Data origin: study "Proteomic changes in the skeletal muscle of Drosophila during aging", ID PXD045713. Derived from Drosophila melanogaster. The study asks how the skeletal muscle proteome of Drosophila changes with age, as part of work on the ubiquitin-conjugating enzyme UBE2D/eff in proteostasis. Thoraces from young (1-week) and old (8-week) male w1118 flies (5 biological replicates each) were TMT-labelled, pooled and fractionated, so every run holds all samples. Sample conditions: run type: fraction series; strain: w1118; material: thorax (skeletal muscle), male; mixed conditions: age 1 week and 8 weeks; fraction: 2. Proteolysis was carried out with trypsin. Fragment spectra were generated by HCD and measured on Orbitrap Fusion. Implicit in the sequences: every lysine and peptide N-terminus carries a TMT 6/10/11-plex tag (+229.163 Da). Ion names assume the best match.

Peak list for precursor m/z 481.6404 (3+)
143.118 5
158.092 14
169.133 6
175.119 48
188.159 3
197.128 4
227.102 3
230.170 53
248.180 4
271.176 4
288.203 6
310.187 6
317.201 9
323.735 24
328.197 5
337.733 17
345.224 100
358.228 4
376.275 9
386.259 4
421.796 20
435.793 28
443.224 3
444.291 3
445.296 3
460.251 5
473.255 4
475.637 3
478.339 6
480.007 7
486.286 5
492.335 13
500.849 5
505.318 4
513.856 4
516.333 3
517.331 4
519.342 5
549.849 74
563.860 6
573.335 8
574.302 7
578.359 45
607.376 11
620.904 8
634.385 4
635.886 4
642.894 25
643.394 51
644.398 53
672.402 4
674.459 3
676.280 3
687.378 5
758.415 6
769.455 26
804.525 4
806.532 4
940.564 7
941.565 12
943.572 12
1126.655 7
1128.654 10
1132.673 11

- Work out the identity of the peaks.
  - 175.119: y(1)
- 288.203: y(2)
- 345.224: y(3)
- 460.251: y(4)
- 573.335: y(5)
- 672.402: y(6)
- 769.455: y(7)
- 563.860: y(8)^2+
- 317.201: b(1)
- 674.459: b(2)
- 337.733: b(2)^2+
- 386.259: b(3)^2+
- 435.793: b(4)^2+
- 492.335: b(5)^2+
- 549.849: b(6)^2+
- 578.359: b(7)^2+
- 158.092: y(1)-NH3
- 271.176: y(2)-NH3
- 328.197: y(3)-NH3
- 443.224: y(4)-NH3
- 475.637: prec-H2O^3+
- 169.133: internal-PV-CO
- 197.128: internal-PV
- 230.170: cleaved tag

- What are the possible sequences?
  SKPVLDGLR
Estimated confidence: confident, 99%
Other candidates: none close

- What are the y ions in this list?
  y1, y2, y3, y4, y5, y6, y7 and y8.

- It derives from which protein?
  Sarcomere length short, isoform B (sals, Q9VGN4), residues 470 to 478.

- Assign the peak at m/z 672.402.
  The ion y(6) gives the peak at m/z 672.402; it corresponds to the last 6 residues (VLDGLR), charge 1+.